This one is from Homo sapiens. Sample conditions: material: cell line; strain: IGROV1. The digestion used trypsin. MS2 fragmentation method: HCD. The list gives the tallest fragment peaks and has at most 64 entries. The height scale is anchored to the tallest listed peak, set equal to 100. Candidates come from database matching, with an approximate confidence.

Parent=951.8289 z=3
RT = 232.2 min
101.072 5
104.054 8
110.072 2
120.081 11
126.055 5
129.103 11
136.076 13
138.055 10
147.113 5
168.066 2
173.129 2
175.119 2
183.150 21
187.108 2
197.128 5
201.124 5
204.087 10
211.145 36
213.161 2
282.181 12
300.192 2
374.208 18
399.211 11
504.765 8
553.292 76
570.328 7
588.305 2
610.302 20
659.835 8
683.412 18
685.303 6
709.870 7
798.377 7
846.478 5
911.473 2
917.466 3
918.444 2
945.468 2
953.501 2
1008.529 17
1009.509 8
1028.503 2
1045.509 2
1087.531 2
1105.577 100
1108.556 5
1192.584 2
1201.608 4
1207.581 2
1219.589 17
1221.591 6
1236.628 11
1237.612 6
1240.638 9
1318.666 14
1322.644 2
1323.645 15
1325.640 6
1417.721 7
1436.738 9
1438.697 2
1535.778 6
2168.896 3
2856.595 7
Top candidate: PLYPVIYDSNGVVLSMPPIINGDHSR (99%)
Calculated monoisotopic mass: 2852.4531 Da; Explained intensity: 78%; From protein: Phenylalanine--tRNA ligase beta subunit (FARSB, Q9NSD9); Location: 218-243; Taxon: Homo sapiens
Marked peaks:
101.072 5 <unassigned>
104.054 8 <imm. M>
110.072 2 <imm. H>
120.081 11 <unassigned>
126.055 5 <unassigned>
129.103 11 <unassigned>
136.076 13 <imm. Y>
138.055 10 <unassigned>
147.113 5 <unassigned>
168.066 2 <unassigned>
173.129 2 <int(LS-CO)>
175.119 2 <y1+>
183.150 21 <a2+>
187.108 2 <unassigned>
197.128 5 <int(PV)>
201.124 5 <int(LS)>
204.087 10 <unassigned>
211.145 36 <b2+>
213.161 2 <int(VI)>
282.181 12 <int(VLS-H2O)>
300.192 2 <int(VLS)>
374.208 18 <b3+>
399.211 11 <y3+>
504.765 8 <y9++>
553.292 76 <y10++>
570.328 7 <b5+>
588.305 2 <int(PVIYD)>
610.302 20 <y11-NH3++>
659.835 8 <unassigned>
683.412 18 <b6+>
685.303 6 <y6+>
709.870 7 <y13-H2O++>
798.377 7 <y7+>
846.478 5 <b7+>
911.473 2 <y8+>
917.466 3 <unassigned>
918.444 2 <unassigned>
945.468 2 <unassigned>
953.501 2 <unassigned>
1008.529 17 <y9+>
1009.509 8 <unassigned>
1028.503 2 <unassigned>
1045.509 2 <unassigned>
1087.531 2 <unassigned>
1105.577 100 <y10+>
1108.556 5 <unassigned>
1192.584 2 <unassigned>
1201.608 4 <b11-H2O+>
1207.581 2 <unassigned>
1219.589 17 <b11+>
1221.591 6 <unassigned>
1236.628 11 <y11+>
1237.612 6 <unassigned>
1240.638 9 <y23++>
1318.666 14 <b12+>
1322.644 2 <unassigned>
1323.645 15 <y12+>
1325.640 6 <unassigned>
1417.721 7 <b13+>
1436.738 9 <y13+>
1438.697 2 <unassigned>
1535.778 6 <unassigned>
2168.896 3 <unassigned>
2856.595 7 <unassigned>